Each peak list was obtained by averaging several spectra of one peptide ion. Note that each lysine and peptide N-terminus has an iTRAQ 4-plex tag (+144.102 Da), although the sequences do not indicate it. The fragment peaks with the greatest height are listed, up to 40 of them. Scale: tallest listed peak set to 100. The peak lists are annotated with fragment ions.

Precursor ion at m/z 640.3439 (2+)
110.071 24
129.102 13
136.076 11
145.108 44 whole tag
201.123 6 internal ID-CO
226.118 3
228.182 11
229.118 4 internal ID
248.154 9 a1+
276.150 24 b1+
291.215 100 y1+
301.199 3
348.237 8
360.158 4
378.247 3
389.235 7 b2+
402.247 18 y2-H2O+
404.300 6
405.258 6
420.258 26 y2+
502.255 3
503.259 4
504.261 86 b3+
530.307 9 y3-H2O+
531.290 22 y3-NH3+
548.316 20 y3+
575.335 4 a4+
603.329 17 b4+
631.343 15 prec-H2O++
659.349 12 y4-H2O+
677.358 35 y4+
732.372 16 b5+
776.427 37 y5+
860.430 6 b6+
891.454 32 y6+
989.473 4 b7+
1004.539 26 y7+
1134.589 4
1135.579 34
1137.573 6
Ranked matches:
- MIDVEQEK, 99%
Mods: only the fixed ones
Elemental formula: C49[13C]6H94N12[15N]2O18S
Bonds covered: 7 of 7
Order taken from the database: none

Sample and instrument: Sample organism: Plasmodium falciparum. Fragmentation = HCD.